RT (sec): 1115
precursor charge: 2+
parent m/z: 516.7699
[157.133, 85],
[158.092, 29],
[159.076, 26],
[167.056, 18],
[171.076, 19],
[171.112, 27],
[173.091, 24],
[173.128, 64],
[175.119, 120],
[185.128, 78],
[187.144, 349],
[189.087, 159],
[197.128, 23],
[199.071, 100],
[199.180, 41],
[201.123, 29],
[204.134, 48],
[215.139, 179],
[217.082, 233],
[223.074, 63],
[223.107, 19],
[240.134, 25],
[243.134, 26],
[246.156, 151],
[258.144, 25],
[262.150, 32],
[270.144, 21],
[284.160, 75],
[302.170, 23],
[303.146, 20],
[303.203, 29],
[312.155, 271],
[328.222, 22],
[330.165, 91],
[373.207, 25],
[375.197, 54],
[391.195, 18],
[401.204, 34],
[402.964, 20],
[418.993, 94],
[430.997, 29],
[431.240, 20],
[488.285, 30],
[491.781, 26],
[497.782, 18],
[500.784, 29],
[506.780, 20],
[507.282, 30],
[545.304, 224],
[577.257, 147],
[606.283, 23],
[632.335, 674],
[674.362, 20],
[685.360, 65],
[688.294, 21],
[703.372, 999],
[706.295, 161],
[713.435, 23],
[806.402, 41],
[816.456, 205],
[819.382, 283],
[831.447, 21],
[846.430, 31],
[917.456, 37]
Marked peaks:
y1: 175.119
y2: 246.156
y3: 375.197
y4: 488.285
y5: 545.304
y6: 632.335
y7: 703.372
y8: 816.456
b2: 217.082
b3: 330.165
b4: 401.204
y1-NH3: 158.092
y7-H2O: 685.360
b2-H2O: 199.071
b3-H2O: 312.155
a2: 189.087
a3: 302.170
a4: 373.207
internal IA-CO: 157.133
internal AS: 159.076
internal GI: 171.112
internal IA: 185.128
internal TI-CO: 187.144
internal TI-H2O: 197.128
internal TI: 215.139
internal SGI-H2O: 240.134
internal IE: 243.134
internal SGI: 258.144
Ranked matches:
#1 DTIASGIEAR: firm, 99%
Mods: none | Molecular formula: C42H73N13O17 | Calculated mass: 1031.5247 Da | Error: +0.5 ppm | Matched intensity: 73% | Backbone bonds with an ion: 8 of 9 | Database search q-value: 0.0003 | Measured neutral mass: 1031.525 Da | Order not shown by the fragments: D1-T2

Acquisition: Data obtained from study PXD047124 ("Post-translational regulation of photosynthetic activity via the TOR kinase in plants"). Sampled organism(s): Nicotiana benthamiana. Cleaved with trypsin. The spectra come from Q Exactive, and fragmentation was by HCD.